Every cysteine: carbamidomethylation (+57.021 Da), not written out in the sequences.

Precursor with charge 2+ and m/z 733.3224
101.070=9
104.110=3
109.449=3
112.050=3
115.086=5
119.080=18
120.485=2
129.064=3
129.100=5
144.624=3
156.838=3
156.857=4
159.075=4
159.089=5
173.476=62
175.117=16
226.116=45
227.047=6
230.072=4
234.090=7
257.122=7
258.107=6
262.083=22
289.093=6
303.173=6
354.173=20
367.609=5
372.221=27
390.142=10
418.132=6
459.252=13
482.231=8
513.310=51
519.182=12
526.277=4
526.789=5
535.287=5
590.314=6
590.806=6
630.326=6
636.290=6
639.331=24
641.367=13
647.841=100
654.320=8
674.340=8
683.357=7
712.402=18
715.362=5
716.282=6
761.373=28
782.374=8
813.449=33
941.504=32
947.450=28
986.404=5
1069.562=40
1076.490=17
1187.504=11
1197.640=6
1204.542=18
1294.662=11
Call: TCQEWSSQSPQK
Probability: 99%
Other candidates: n/a
Calculated monoisotopic mass: 1464.6303 Da | Bonds covered: 7 of 11 | Measured neutral mass: 1464.630 Da
Matched peaks:
101.070=9 = Q immonium
104.110=3 = ?
109.449=3 = ?
112.050=3 = ?
115.086=5 = ?
119.080=18 = ?
120.485=2 = ?
129.064=3 = ?
129.100=5 = y1-H2O
144.624=3 = ?
156.838=3 = ?
156.857=4 = ?
159.075=4 = ?
159.089=5 = W immonium
173.476=62 = ?
175.117=16 = ?
226.116=45 = ?
227.047=6 = ?
230.072=4 = ?
234.090=7 = a2
257.122=7 = ?
258.107=6 = ?
262.083=22 = b2
289.093=6 = ?
303.173=6 = ?
354.173=20 = ?
367.609=5 = ?
372.221=27 = y3
390.142=10 = b3
418.132=6 = internal CQE
459.252=13 = y4
482.231=8 = ?
513.310=51 = ?
519.182=12 = b4
526.277=4 = ?
526.789=5 = ?
535.287=5 = ?
590.314=6 = ?
590.806=6 = ?
630.326=6 = ?
636.290=6 = ?
639.331=24 = ?
641.367=13 = ?
647.841=100 = ?
654.320=8 = ?
674.340=8 = y6
683.357=7 = ?
712.402=18 = ?
715.362=5 = ?
716.282=6 = ?
761.373=28 = y7
782.374=8 = ?
813.449=33 = ?
941.504=32 = ?
947.450=28 = y8
986.404=5 = ?
1069.562=40 = ?
1076.490=17 = y9
1187.504=11 = ?
1197.640=6 = ?
1204.542=18 = y10
1294.662=11 = ?
Likely co-fragmented peptide: VAPQQQTAQPIQR [z=2] - y1 = 175.117, y2 = 303.173, y4 = 513.310, y5 = 641.367, y6 = 712.402, y7 = 813.449, y8 = 941.504, y9 = 1069.562

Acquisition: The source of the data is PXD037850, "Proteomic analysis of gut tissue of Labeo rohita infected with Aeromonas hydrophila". Sample organism: Labeo rohita. Recorded for this sample: material: intestine tissue; treatment: vehicle (PBS injection); time: 48 hours post infection. The protease used was trypsin. MS/MS on Orbitrap Fusion, fragmentation by HCD.